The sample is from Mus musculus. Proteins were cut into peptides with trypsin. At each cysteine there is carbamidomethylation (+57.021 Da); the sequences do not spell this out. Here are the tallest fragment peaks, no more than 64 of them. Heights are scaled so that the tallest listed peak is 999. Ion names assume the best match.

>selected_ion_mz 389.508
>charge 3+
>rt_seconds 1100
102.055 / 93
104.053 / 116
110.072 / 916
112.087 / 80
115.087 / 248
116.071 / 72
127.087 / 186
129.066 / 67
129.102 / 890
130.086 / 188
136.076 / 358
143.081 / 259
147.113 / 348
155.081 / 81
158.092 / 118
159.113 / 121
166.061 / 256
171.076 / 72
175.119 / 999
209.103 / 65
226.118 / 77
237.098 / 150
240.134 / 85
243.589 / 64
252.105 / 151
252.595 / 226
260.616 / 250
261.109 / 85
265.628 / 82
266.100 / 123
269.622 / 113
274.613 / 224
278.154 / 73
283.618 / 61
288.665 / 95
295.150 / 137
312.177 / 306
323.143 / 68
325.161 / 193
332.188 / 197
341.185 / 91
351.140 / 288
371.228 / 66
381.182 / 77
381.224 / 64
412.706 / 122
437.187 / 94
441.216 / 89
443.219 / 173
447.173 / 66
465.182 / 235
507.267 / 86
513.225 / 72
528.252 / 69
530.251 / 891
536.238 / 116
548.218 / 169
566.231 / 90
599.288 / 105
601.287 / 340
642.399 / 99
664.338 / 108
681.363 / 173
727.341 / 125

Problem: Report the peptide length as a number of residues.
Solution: 10 residues.

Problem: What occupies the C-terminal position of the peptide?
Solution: The residue is arginine (R).

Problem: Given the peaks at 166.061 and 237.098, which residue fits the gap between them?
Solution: Spacing 71.037 -> alanine (A), residue mass 71.037.

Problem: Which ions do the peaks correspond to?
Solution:
| m/z | ion |
|---|---|
| 175.12 | y1 +R |
| 312.18 | y2 +H |
| 443.22 | y3 +M |
| 530.25 | y4 +S |
| 265.63 | y4^2 |
| 601.29 | y5 +A |
| 166.06 | b1 +[Formyl]-H |
| 237.10 | b2 +A |
| 351.14 | b3 +N |
| 465.18 | b4 +N |
| 566.23 | b5 +T |
| 283.62 | b5^2 |
| 158.09 | y1-17 |
| 295.15 | y2-17 |
| 513.23 | y4-17 |
| 447.17 | b4-18 |
| 548.22 | b5-18 |
| 274.61 | b5-18^2 |
| 209.10 | a2 |
| 323.14 | a3 |
| 437.19 | a4 |
| 104.05 | imm. M |
| 110.07 | imm. H |
| 112.09 | imm. R-17 |

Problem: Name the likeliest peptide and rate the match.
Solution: [Formyl]-HANNTASMHR (85%)

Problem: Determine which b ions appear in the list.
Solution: b1, b2, b3, b4 and b5.

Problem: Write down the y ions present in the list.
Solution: y1, y2, y3, y4 and y5.

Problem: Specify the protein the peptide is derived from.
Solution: Cannabinoid receptor 1 (Cnr1, P47746), residues 436 to 445.

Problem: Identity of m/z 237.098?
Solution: Ion b2 is the peak at m/z 237.098: the first 2 residues (HA), charge 1+.